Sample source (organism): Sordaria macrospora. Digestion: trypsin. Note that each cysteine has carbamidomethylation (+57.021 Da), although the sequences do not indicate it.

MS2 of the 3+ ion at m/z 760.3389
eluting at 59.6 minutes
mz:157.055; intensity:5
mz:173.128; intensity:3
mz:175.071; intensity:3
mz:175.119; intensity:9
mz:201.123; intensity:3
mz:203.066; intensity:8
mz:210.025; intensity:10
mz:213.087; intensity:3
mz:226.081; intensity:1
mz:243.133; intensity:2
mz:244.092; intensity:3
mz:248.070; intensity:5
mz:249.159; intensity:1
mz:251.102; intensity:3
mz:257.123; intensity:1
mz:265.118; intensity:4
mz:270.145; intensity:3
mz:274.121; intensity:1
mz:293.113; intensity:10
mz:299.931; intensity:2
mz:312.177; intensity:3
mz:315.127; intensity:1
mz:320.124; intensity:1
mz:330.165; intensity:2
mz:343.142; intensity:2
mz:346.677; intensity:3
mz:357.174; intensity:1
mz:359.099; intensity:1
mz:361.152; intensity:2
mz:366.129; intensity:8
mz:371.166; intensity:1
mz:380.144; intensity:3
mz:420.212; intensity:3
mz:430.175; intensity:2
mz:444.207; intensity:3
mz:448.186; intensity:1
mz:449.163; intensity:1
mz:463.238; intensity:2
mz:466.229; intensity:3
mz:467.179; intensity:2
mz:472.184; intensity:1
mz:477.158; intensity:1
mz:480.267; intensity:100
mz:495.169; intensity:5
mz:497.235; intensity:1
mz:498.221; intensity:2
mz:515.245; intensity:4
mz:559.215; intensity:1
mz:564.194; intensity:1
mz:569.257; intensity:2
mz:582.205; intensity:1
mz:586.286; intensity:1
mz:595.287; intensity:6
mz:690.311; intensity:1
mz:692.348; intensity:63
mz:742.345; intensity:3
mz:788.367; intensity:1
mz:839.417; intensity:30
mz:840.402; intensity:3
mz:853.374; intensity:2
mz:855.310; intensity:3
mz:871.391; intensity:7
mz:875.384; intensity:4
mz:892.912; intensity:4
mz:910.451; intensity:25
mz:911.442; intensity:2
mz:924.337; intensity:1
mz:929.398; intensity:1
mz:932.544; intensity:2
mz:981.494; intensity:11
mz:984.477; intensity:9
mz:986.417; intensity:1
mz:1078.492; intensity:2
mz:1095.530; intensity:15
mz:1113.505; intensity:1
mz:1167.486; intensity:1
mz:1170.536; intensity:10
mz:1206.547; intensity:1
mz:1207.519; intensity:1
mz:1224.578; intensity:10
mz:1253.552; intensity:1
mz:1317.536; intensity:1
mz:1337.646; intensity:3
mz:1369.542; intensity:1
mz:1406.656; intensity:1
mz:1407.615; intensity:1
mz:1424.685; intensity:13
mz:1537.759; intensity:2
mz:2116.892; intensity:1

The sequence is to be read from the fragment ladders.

The 3+ precursor at m/z 760.3389 corresponds to a neutral mass of 2277.995 Da.

We read the y series from the C-terminus, starting from water plus a proton (19.018):
y1 175.119: +156.101 = R
y2 312.177: +137.058 = H
y4 480.267: +168.090 = a gap (could be A + P, in either order)
y5 595.287: +115.020 = D
y6 692.348: +97.061 = P
y7 839.417: +147.069 = F
y8 910.451: +71.034 = A
y9 981.494: +71.043 = A
y10 1095.530: +114.036 = N
y11 1224.578: +129.048 = E
y12 1337.646: +113.068 = L/I
y13 1424.685: +87.039 = S
y14 1537.759: +113.074 = L/I
From: last y ion; to: whole peptide (MH+); difference: 741.24 = unidentified residues

From a start of one proton (1.007), the b ions read from the N-terminal end:
b2 203.066: +202.059 = a gap (could be A + M, or D + S, in either order)
b3 366.129: +163.063 = Y
b4 495.169: +129.040 = E
b5 582.205: +87.036 = S
b7 855.310: +273.105 = a gap (could be C(+57.02) + L/I, or S + W, in either order)
b 1369.542: +514.232 = unidentified residues

Joining the ladders at b 582.205 and y 1537.759: 160.05 = C(+57.02)

Result: {202.059}YESCLSLENAAFPD{168.090}HR, incomplete where a mass is shown. I and L are not distinguished.

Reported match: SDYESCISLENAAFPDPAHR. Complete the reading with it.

SD accounts for the 202.059 gap (calc. 202.059).
PA accounts for the 168.090 gap (calc. 168.090).
Total: 2277.996 Da calculated, 2277.995 Da from the precursor.

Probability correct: 0.99
Assignments: 175.119: y1, 312.177: y2, 480.267: y4, 595.287: y5, 692.348: y6, 346.677: y6 2+, 839.417: y7, 420.212: y7 2+, 910.451: y8, 981.494: y9, 1095.530: y10, 1224.578: y11, 1337.646: y12, 1424.685: y13, 1537.759: y14, 892.912: y16 2+, 203.066: b2, 366.129: b3, 495.169: b4, 582.205: b5, 855.310: b7, 1369.542: b12, 463.238: y4-NH3, 1078.492: y10-NH3, 1206.547: y11-H2O, 1406.656: y13-H2O, 840.402: y15-H2O 2+, 477.158: b4-H2O, 564.194: b5-H2O, 924.337: b8-H2O, 175.071: a2, 467.179: a4, 173.128: int(IS-CO), 201.123: int(IS), 213.087: int(PD), 226.081: int(EN-H2O), 243.133: int(LE), 244.092: int(EN), 248.070: int(SC), 257.123: int(NAA), 265.118: int(YE-CO), 274.121: int(CI), 293.113: int(YE), 315.127: int(ENA), 330.165: int(SLE), 343.142: int(SCI-H2O), 357.174: int(LEN), 361.152: int(SCI), 380.144: int(YES), 444.207: int(SLEN), 448.186: int(SCIS)